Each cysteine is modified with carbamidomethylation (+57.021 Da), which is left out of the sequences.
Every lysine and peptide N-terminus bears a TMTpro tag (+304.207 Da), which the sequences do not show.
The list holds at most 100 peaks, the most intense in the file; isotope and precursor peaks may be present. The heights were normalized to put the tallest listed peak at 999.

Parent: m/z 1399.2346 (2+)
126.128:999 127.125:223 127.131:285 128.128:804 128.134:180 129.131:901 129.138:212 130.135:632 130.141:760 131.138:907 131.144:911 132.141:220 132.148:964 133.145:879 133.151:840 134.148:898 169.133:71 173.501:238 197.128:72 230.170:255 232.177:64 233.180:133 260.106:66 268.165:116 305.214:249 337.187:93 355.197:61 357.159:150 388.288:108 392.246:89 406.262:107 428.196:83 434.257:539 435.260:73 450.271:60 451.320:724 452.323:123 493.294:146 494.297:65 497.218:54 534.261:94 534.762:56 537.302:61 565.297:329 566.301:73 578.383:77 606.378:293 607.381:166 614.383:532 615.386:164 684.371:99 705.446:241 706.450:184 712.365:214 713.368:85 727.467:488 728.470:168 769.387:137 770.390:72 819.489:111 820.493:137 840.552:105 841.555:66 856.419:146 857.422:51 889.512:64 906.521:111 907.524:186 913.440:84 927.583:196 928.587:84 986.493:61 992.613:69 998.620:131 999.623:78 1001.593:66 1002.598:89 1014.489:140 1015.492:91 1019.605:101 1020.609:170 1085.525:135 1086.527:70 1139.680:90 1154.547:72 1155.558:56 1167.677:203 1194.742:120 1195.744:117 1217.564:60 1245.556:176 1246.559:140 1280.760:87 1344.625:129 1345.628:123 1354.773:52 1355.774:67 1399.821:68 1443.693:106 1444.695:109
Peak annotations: 451.320 (y1); 614.383 (y2); 727.467 (y3); 840.552 (y4); 927.583 (y5); 998.620 (y6); 1194.742 (y8); 1354.773 (y9); 434.257 (b1); 565.297 (b2); 712.365 (b3); 769.387 (b4); 856.419 (b5); 913.440 (b6); 1014.489 (b7); 1085.525 (b8); 1245.556 (b9); 1344.625 (b10); 1443.693 (b11); 406.262 (a1); 537.302 (a2); 684.371 (a3); 986.493 (a7); 1217.564 (a9); 169.133 (internal PV-CO); 197.128 (internal PV); 260.106 (internal CV); 268.165 (internal PVA); 355.197 (internal PVAS); 357.159 (internal VCP); 428.196 (internal CPVA); 305.214 (whole tag); 126.128 (reporter ion); 127.125 (reporter ion); 127.131 (reporter ion); 128.128 (reporter ion); 128.134 (reporter ion); 129.131 (reporter ion); 129.138 (reporter ion); 130.135 (reporter ion); 130.141 (reporter ion); 131.138 (reporter ion); 131.144 (reporter ion); 132.141 (reporter ion); 132.148 (reporter ion); 133.145 (reporter ion); 133.151 (reporter ion); 134.148 (reporter ion); 435.260 (b1+i); 452.323 (y1+i); 566.301 (b2+i); 615.386 (y2+i); 713.368 (b3+i); 728.470 (y3+i); 770.390 (b4+i); 841.555 (y4+i); 857.422 (b5+i); 928.587 (y5+i); 999.623 (y6+i); 1015.492 (b7+i); 1086.527 (b8+i); 1195.744 (y8+i); 1246.559 (b9+i); 1345.628 (b10+i); 1355.774 (y9+i); 1444.695 (b11+i)
Peptide matches: {"EMFGSGTACVVCPVASILYK": "firm, 99%"}
PTMs: only the fixed ones
Calculated mass: 2796.4510 Da
Mass error: +1.3 ppm
Matched intensity: 82%
Bonds covered: 18 of 19
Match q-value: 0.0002
Measured neutral mass: 2796.455 Da
Residues the ladder does not order: P13-V14

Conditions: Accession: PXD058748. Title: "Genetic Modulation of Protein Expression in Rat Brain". The origin of the sample is Rattus norvegicus. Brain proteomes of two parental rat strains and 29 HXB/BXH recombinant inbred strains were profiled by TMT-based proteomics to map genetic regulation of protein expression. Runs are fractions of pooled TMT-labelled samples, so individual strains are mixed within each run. Sample details: material: whole brain. Proteolysis was carried out with trypsin. Data were collected with HCD fragmentation on Orbitrap Fusion.